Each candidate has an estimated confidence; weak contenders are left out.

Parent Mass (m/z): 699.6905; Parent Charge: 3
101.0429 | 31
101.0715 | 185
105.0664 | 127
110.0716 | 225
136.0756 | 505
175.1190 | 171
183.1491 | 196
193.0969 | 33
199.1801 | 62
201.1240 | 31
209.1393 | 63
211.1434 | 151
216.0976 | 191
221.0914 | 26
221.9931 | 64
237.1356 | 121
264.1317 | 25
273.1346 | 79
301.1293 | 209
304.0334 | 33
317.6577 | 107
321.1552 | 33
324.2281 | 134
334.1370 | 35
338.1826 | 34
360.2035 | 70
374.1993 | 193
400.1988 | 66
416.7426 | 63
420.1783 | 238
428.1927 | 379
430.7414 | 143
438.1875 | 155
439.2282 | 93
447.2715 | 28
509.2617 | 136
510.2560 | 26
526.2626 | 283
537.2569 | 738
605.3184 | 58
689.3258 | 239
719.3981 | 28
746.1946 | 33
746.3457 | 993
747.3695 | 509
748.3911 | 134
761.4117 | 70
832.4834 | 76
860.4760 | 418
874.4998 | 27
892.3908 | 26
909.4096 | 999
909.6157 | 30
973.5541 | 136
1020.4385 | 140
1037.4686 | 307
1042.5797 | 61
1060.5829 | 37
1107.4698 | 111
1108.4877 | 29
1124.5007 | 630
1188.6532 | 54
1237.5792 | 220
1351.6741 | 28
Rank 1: HYHVPLLLSQYGYSTYR 99%
PTMs: none
Chemical formula: C99H141N25O26
Precursor mass error: +0.8 ppm
Bonds covered: 15 of 16
From protein: 5-hydroxyisourate hydrolase (hiuH, Q8XB75)
Observed mass: 2096.050 Da
Peptide ends: one end was not made by the enzyme
Stretches of unproven order: H1-Y2
Peak identities: 101.0715 Imm-Q; 110.0716 Imm-H; 136.0756 Imm-Y; 175.1190 y1; 183.1491 int PL-CO; 193.0969 int YG-CO; 201.1240 int LS; 209.1393 int HV-CO; 211.1434 int PL; 216.0976 int SQ; 221.0914 int YG; 237.1356 int HV; 273.1346 a2; 301.1293 b2; 317.6577 b5++; 321.1552 y2-NH3; 324.2281 int PLL; 338.1826 y2; 374.1993 b6++; 400.1988 int YHV; 420.1783 b3-H2O; 430.7414 b7++; 438.1875 b3; 439.2282 y3; 447.2715 int HVPL; 509.2617 a4; 526.2626 y4; 537.2569 b4; 689.3258 y5; 746.3457 y6; 832.4834 a7; 860.4760 b7; 892.3908 y7-NH3; 909.4096 y7; 973.5541 b8; 1020.4385 y8-NH3; 1037.4686 y8; 1042.5797 b9-H2O; 1060.5829 b9; 1107.4698 y9-NH3; 1124.5007 y9; 1188.6532 b10; 1237.5792 y10

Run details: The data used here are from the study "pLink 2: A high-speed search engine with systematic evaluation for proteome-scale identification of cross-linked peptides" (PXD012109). The sample material stems from Escherichia coli. Cleaved with trypsin. Acquisition: HCD on Q Exactive.